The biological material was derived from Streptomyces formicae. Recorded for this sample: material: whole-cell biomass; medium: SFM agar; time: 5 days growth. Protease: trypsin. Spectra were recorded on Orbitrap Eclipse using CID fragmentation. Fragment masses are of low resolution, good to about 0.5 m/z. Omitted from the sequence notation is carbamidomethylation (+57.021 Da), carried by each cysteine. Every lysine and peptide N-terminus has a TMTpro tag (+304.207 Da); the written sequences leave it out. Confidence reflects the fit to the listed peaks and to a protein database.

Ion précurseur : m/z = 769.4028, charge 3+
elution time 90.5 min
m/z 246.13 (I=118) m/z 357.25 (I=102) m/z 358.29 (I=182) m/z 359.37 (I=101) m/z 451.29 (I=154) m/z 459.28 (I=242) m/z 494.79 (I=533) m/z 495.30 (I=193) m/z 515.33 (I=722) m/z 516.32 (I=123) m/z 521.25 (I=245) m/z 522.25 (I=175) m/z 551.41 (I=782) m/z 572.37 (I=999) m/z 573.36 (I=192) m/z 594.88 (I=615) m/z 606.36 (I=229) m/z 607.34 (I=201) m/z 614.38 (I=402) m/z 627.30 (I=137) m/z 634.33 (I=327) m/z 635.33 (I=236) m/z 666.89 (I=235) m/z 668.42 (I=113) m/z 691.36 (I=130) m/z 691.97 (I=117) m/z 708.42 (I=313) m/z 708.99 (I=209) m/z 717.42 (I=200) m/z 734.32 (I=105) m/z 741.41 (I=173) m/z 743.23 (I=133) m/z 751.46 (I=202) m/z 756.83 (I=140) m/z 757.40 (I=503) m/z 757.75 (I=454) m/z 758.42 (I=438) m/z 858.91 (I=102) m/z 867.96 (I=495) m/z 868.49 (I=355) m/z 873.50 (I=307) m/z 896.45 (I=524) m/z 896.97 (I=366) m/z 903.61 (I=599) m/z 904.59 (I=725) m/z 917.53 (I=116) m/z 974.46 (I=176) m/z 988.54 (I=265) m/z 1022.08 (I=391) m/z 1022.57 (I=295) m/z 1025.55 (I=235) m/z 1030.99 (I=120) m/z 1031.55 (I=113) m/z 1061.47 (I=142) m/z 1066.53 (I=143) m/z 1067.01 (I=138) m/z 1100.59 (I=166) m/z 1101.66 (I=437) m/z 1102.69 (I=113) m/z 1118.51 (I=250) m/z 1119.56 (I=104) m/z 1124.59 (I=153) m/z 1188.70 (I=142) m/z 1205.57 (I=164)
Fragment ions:
  246.13 y2 +AR
  515.33 y5 +PTA
  572.37 y6 +G
  758.42 y7 +W
  873.50 y8 +D
  974.46 y9 +T
  1061.47 y10 +S
  1118.51 y11 +G
  1205.57 y12 +S
  917.53 b6
  988.54 b7 +A
  1101.66 b8 +L
  1188.70 b9 +S
  666.89 b11^2 +GS
  867.96 b14^2 +TDW
  896.45 b15^2 +G
  1030.99 b18^2 +PTA
  1066.53 b19^2 +A
  741.41 y7-17
  614.38 b10-18^2
  708.42 b12-18^2
  1022.08 b18-18^2
  717.42 b4 or b12^2
  516.32 y5 isotope
  573.36 y6 isotope
  1102.69 b8 isotope
  1119.56 y11 isotope
Putative peptide: LVAEAEALSGSTDWGPTAAR, probability 99%
Mods: only the fixed ones | Error: -0.4 ppm | Taxon: Streptomyces formicae | Observed mass: 2305.187 Da | Residues whose order the peaks leave open: L1-E6, P16-A18